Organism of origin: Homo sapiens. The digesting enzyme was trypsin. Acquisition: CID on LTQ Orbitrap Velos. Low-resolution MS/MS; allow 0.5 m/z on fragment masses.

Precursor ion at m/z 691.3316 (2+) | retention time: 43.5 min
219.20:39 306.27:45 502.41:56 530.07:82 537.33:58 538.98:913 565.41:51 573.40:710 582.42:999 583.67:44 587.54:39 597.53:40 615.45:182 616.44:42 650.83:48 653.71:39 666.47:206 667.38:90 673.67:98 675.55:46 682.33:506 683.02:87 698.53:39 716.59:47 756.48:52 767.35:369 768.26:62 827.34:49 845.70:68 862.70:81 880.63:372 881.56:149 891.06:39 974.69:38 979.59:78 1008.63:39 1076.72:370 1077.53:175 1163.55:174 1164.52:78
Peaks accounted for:
219.20 → b2+
306.27 → b3+
502.41 → b5+
530.07 → y9-H2O++
537.33 → y4+
538.98 → y9++
573.40 → y10-H2O++
582.42 → y10++
587.54 → a6+
597.53 → b6-H2O+
615.45 → b6+
616.44 → b6+ isotope
666.47 → y5+
667.38 → y5+ isotope
682.33 → p-H2O++
698.53 → b7-H2O+
716.59 → b7+
767.35 → y6+
768.26 → y6+ isotope
845.70 → b8+
862.70 → y7-H2O+
880.63 → y7+
881.56 → y7+ isotope
974.69 → b9+
979.59 → y8+
1076.72 → y9+
1077.53 → y9+ isotope
1163.55 → y10+
1164.52 → y10+ isotope
Proposed sequence: AFSPVLTEEM[Oxidation]NK
Conf.: 99%
Not ruled out: n/a
Mods: oxidation on M10
Error: -7.9 ppm
Matched intensity: 91%
Backbone bonds with an ion: 8 of 11
Taxon: Homo sapiens
Residues whose order the peaks leave open: A1-F2, M10-K12